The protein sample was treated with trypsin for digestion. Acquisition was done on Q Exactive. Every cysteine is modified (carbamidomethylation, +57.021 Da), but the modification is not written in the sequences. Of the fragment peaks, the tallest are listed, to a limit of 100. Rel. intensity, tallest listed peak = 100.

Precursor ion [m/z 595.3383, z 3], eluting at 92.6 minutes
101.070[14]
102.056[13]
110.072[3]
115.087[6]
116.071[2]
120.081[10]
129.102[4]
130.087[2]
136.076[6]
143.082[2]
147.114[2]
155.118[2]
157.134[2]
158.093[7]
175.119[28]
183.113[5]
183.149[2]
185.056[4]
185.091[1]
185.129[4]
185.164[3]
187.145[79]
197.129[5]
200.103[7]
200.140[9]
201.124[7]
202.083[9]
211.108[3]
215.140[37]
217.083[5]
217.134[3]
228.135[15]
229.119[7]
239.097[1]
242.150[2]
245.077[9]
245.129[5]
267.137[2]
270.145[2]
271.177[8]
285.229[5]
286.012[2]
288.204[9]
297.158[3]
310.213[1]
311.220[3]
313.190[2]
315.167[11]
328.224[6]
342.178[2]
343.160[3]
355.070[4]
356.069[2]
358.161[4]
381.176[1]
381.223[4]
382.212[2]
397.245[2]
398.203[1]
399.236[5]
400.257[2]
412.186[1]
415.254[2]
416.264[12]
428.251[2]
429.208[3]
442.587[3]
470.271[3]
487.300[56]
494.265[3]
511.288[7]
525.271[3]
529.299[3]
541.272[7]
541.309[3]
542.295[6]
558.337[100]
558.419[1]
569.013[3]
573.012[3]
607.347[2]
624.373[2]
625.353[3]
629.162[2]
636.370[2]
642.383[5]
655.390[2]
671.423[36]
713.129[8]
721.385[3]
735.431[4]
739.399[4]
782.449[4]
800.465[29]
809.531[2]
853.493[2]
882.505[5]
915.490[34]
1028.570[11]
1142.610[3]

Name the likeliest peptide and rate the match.
TLLSNLNLDELAAQLR
Conf.: firm
Not ruled out: none in contention

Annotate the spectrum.
imm. Q	101.070
imm. E	102.056
internal AA-CO	115.087
internal AA	143.082
internal LA-CO	157.134
y1-NH3	158.093
y1	175.119
internal LS-H2O	183.113
internal LA	185.129
a2	187.145
b2-H2O	197.129
internal AQ	200.103
internal NL-CO	200.140
internal LS	201.124
internal SN	202.083
b2	215.140
internal DE-CO	217.083
internal NL	228.135
internal LD	229.119
internal QL	242.150
internal DE	245.077
y2-NH3	271.177
y2	288.204
internal LSN-H2O	297.158
b3-H2O	310.213
internal AQL	313.190
internal LSN	315.167
b3	328.224
internal NLN	342.178
internal NLD	343.160
internal LDE	358.161
b4-H2O	397.245
y3-NH3	399.236
b4	415.254
y3	416.264
internal LLSN	428.251
internal SNLN	429.208
y4-NH3	470.271
y4	487.300
b5-H2O	511.288
b5	529.299
y5-NH3	541.309
y5	558.337
b6-H2O	624.373
b6-NH3	625.353
b6	642.383
y6	671.423
b7-NH3	739.399
y7-H2O	782.449
y7	800.465
y8	915.490
y9	1028.570
y10	1142.610

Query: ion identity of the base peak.
The ion at m/z 558.337 is y5, corresponding to the last 5 residues (AAQLR), charge 1+.

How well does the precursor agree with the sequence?
The error is +5.1 ppm, given a calculated m/z of 595.3353.

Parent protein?
DNA-directed RNA polymerase subunit beta' (rpoC, A0AA87NRH8, Treponema medium), residues 177 to 192.